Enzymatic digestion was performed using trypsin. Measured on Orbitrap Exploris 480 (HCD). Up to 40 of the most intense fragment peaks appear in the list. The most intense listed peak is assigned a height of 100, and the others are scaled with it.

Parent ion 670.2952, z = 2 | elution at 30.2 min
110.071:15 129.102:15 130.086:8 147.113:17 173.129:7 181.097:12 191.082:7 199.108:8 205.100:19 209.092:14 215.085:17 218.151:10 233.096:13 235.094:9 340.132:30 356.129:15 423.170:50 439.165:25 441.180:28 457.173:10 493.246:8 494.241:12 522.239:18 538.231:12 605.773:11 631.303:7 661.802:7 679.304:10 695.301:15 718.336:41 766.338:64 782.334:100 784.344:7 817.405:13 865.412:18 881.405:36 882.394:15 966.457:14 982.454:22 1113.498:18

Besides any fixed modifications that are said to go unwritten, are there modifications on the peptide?
Yes. To report: oxidation on M10.

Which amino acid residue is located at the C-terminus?
Lysine [K].

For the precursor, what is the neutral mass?
1338.576 Da, obtained as 2 × (m/z − 1.00728).

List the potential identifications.
EPMTVSSDQM(ox)AK
ID confidence: confident, 98%

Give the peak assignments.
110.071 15 ?
129.102 15 y1-H2O
130.086 8 y1-NH3
147.113 17 y1
173.129 7 ?
181.097 12 ?
191.082 7 ?
199.108 8 a2
205.100 19 internal-MT-CO
209.092 14 b2-H2O
215.085 17 internal-MT-H2O
218.151 10 y2
233.096 13 internal-MT
235.094 9 ?
340.132 30 b3-H2O
356.129 15 ?
423.170 50 ?
439.165 25 ?
441.180 28 b4-H2O
457.173 10 ?
493.246 8 y4
494.241 12 ?
522.239 18 ?
538.231 12 ?
605.773 11 y11++
631.303 7 y6-CH4SO
661.802 7 ?
679.304 10 ?
695.301 15 y6
718.336 41 y7-CH4SO
766.338 64 ?
782.334 100 y7
784.344 7 ?
817.405 13 y8-CH4SO
865.412 18 ?
881.405 36 y8
882.394 15 ?
966.457 14 ?
982.454 22 y9
1113.498 18 y10

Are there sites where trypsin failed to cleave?
None.

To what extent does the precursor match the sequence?
Calculated m/z: 670.2971; error: -2.8 ppm.

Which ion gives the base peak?
The ion y7 accounts for m/z 782.334: the last 7 residues (SSDQMAK), charge 1+.

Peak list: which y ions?
y1, y2, y4, y6, y7, y8, y9, y10 and y11.